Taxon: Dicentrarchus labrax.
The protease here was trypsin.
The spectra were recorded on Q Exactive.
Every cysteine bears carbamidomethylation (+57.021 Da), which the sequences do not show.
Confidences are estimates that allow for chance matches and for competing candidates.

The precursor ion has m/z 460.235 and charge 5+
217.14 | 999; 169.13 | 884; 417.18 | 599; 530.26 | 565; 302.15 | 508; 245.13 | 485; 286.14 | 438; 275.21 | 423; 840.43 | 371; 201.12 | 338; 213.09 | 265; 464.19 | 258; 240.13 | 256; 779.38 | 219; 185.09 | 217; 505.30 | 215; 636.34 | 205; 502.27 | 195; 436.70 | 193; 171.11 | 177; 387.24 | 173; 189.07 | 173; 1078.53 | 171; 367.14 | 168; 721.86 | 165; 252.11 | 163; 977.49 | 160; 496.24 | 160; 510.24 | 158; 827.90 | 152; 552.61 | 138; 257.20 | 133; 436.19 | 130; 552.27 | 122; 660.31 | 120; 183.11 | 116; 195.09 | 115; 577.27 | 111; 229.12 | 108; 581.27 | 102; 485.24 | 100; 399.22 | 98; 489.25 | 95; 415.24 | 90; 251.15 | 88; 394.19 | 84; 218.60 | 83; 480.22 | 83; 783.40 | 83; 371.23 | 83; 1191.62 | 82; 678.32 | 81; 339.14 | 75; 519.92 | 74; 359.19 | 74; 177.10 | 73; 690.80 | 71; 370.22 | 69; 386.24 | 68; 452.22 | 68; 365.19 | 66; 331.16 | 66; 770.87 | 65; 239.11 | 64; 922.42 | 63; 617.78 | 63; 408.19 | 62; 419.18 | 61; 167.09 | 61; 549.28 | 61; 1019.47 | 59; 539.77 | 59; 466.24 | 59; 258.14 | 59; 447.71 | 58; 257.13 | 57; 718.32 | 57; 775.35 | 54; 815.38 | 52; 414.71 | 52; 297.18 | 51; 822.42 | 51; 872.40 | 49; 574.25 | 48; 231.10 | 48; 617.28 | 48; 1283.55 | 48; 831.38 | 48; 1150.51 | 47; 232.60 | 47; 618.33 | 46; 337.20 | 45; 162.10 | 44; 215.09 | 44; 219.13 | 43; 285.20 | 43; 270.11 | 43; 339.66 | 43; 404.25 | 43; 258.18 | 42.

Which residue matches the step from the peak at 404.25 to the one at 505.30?
The spacing comes out at 101.05. That corresponds to threonine (T), residue mass 101.05.

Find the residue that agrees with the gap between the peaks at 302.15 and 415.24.
The residue matching the gap of 113.09 is leucine or isoleucine (L/I), residue mass 113.08.

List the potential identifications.
IMGLDLPDGGHLTHGFMTEKK
Estimated confidence: high
Alternatives: none close

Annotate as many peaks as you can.
217.14  a2
245.13  b2
252.11  internal GGH
257.20  y2-H2O
258.18  y2-NH3
270.11  internal PDG
275.21  y2
286.14  internal GLD
302.15  b3
359.19  internal TEK
365.19  internal GGHL
367.14  internal DGGH
386.24  y3-H2O
387.24  a4
399.22  internal GLDL
404.25  y3
415.24  b4
417.18  internal MGLD
464.19  internal PDGGH
489.25  y8++
502.27  a5
505.30  y4
519.92  y14+++
530.26  b5
539.77  y9++
552.27  y15+++
552.61  y15+++ M+1
577.27  internal PDGGHL
618.33  y5-H2O
636.34  y5
721.86  y13++
770.87  y14-NH3++
779.38  y14++
783.40  y6
822.42  y7-H2O
827.90  y15++
840.43  y7
977.49  y8
1078.53  y9
1191.62  y10